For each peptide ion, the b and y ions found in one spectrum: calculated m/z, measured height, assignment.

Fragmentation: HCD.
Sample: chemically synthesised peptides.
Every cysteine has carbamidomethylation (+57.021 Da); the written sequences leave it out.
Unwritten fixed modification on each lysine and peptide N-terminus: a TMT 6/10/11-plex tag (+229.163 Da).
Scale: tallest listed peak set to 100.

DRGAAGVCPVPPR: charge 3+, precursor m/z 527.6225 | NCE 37
175.1190 28 y1
185.1159 5 y3^2
251.1528 7 b2^2
272.1717 9 y2
279.6635 3 b3^2
283.1765 8 y5^2
315.1821 2 b4^2
345.1971 5 b1
350.7006 4 b5^2
363.1918 8 y6^2
369.2245 71 y3
379.2113 22 b6^2
428.7455 29 b7^2
468.2929 14 y4
501.2982 2 b2
508.7609 94 b8^2
557.2872 21 b9^2
565.3456 100 y5
606.8215 40 b10^2
618.8351 9 y12^2
655.3478 2 b11^2
700.3940 2 b5
725.3763 29 y6
757.4154 13 b6
824.4447 2 y7
856.4838 13 b7
881.4662 6 y8
952.5033 3 y9
1016.5145 7 b8
1023.5404 1 y10
1080.5619 4 y11
1212.6356 3 b10

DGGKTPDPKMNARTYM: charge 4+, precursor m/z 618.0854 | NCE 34
150.0583 1 y1
313.1216 2 y2
345.1971 7 b1
408.7526 3 b4^2
459.2765 5 b5^2
528.6502 4 b9^3
565.3163 100 b7^2
572.3303 2 b10^3
610.3447 3 b11^3
634.0237 2 b12^3
641.3076 1 y5
670.8544 77 y9^2
709.0482 2 y15^3
755.3505 1 y6
886.3910 1 y7
1129.6254 1 b7
1340.7017 1 y9

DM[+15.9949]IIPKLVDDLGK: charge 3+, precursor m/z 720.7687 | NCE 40
345.1971 83 b1
376.2757 35 y1
433.2972 39 y2
492.2325 17 b2
546.3813 79 y3
586.8593 6 b6^2
605.3166 22 b3
643.4014 11 b7^2
661.4082 68 y4
673.4264 6 y8^2
692.9355 5 b8^2
721.9528 100 y9^2
750.4490 8 b9^2
776.4351 71 y5
778.4948 22 y10^2
807.9625 8 b10^2
835.0369 7 y11^2
875.5035 35 y6
988.5876 24 y7
1285.7954 37 b7
1345.8456 4 y8
1442.8983 21 y9
1785.0232 3 b12

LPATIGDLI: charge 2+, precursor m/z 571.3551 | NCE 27
132.1019 6 y1
245.1860 18 y2
343.2543 12 b1
511.3441 9 b3
612.3918 47 b4
725.4759 9 b5
782.4974 8 b6
897.5243 100 b7
1010.6083 8 b8

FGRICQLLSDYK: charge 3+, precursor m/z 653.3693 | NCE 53
295.6842 56 b3^2
352.2263 5 b4^2
376.2757 100 y1
377.2386 80 b1
432.2416 20 b5^2
434.2601 61 b2
496.2709 27 b6^2
539.3391 95 y2
552.8129 12 b7^2
590.3612 17 b3
654.3660 12 y3
703.4453 5 b4
710.3845 5 b10^2
741.3980 20 y4
854.4821 7 y5
863.4759 24 b5
991.5345 7 b6

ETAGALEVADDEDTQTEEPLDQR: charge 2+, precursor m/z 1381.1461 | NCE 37
175.1190 11 y1
303.1775 100 y2
359.2128 21 b1
418.2045 3 y3
460.2605 17 b2
531.2976 14 b3
588.3190 20 b4
628.3413 27 y5
659.3562 31 b5
757.3839 7 y6
772.4402 16 b6
886.4265 1 y7
901.4828 27 b7
987.4742 3 y8
1000.5513 10 b8
1071.5884 3 b9
1115.5327 1 y9
1186.6154 5 b10
1216.5804 9 y10
1301.6422 4 b11
1331.6074 2 y11
1460.6499 2 y12
1545.7118 2 b13
1575.6769 2 y13

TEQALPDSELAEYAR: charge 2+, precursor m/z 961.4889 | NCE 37
175.1190 35 y1
246.1561 6 y2
331.2179 25 b1
409.2194 31 y3
460.2605 41 b2
538.2620 5 y4
588.3190 60 b3
609.2991 7 y5
659.3562 92 b4
722.3832 22 y6
772.4402 100 b5
851.4258 4 y7
938.4578 91 y8
984.5200 24 b7
1053.4847 7 y9
1071.5520 4 b8
1150.5375 81 y10
1200.5946 18 b9
1263.6216 19 y11
1313.6786 5 b10
1334.6587 16 y12
1384.7157 4 b11
1462.7173 11 y13
1513.7583 4 b12
1591.7599 9 y14
1747.8588 4 b14

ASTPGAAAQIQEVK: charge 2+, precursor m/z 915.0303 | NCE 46
301.2073 92 b1
376.2757 55 y1
388.2393 100 b2
475.3441 30 y2
489.2870 62 b3
604.3867 13 y3
643.3613 37 b5
714.3984 46 b6
732.4453 13 y4
785.4355 32 b7
845.5294 5 y5
856.4726 18 b8
973.5880 2 y6
984.5312 15 b9
1044.6251 1 y7

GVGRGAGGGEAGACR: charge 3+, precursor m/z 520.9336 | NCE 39
175.1190 100 y1
287.1917 15 b1
300.1950 14 b4^2
328.7057 3 b5^2
335.1496 11 y2
386.2601 20 b2
389.1690 7 y8^2
392.7350 3 b7^2
406.1867 9 y3
443.2816 18 b3
449.7564 15 b9^2
463.2082 45 y4
514.2778 75 b10^2
534.2453 67 y5
549.7963 29 b11^2
578.3071 90 b12^2
588.2703 7 y13^2
613.8256 13 b13^2
637.8046 8 y14^2
663.2879 12 y6
693.8409 14 b14^2
720.3093 16 y7
777.3308 21 y8
834.3523 49 y9
905.3894 14 y10
962.4108 42 y11
1027.5482 4 b10
1155.6068 8 b12

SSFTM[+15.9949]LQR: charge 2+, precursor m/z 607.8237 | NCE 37
175.1190 100 y1
303.1775 9 y2
317.2022 19 b1
404.2343 17 b2
416.2616 9 y3
551.3027 27 b3
652.3503 52 b4
799.3857 25 b5
811.4131 2 y6
898.4451 4 y7
912.4698 6 b6
1040.5284 5 b7

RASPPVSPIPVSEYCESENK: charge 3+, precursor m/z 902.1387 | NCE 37
272.6739 1 b3^2
321.2003 7 b4^2
369.7266 50 b5^2
376.2757 45 y1
386.2713 9 b1
419.2608 23 b6^2
457.3084 4 b2
462.7769 87 b7^2
490.3187 61 y2
498.2369 3 y6^2
511.3032 92 b8^2
544.3405 18 b3
567.8453 100 b9^2
579.7686 2 y7^2
616.3716 18 b10^2
619.3613 34 y3
641.3932 1 b4
665.9059 20 b11^2
706.3933 86 y4
709.4219 13 b12^2
738.4460 3 b5
773.9432 26 b13^2
785.8665 14 y11^2
835.4359 58 y5
837.5144 27 b6
855.4749 6 b14^2
924.5464 67 b7
935.4902 3 b15^2
995.4666 74 y6
1000.0115 4 b16^2
1021.5992 9 b8
1043.5275 2 b17^2
1081.0378 2 y17^2
1134.6832 76 b9
1158.5299 47 y7
1287.5724 18 y8
1330.8044 5 b11
1374.6045 47 y9
1417.8364 2 b12
1473.6729 10 y10
1546.8790 6 b13
1570.7257 48 y11
1683.8097 2 y12

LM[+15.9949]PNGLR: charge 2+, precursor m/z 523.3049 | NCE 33
175.1190 100 y1
288.2030 3 y2
343.2543 48 b1
345.2245 3 y3
459.2674 1 y4
490.2897 41 b2
556.3202 31 y5
701.3854 5 b4
703.3556 8 y6
758.4068 12 b5
871.4909 8 b6

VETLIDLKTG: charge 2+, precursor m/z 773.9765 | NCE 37
329.2386 32 b1
458.2812 34 b2
534.3448 26 y3
559.3289 33 b3
647.4290 82 y4
672.4130 48 b4
685.9366 40 b8^2
736.4604 11 b9^2
762.4559 37 y5
785.4970 31 b5
875.5400 27 y6
900.5240 100 b6
988.6240 15 y7
1013.6080 22 b7
1089.6716 24 y8
1218.7142 32 y9

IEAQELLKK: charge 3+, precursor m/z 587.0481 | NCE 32
343.2543 33 b1
367.2704 15 y2^2
376.2757 38 y1
423.8125 17 y3^2
472.2969 36 b2
480.3545 55 y4^2
543.3340 18 b3
544.8758 11 y5^2
608.9051 19 y6^2
644.4236 59 y7^2
671.3926 14 b4
692.4342 36 b8^2
708.9449 100 y8^2
733.5336 18 y2
800.4351 39 b5
846.6177 11 y3
913.5192 12 b6
959.7018 7 y4
1026.6033 10 b7
1088.7444 4 y5
1216.8030 2 y6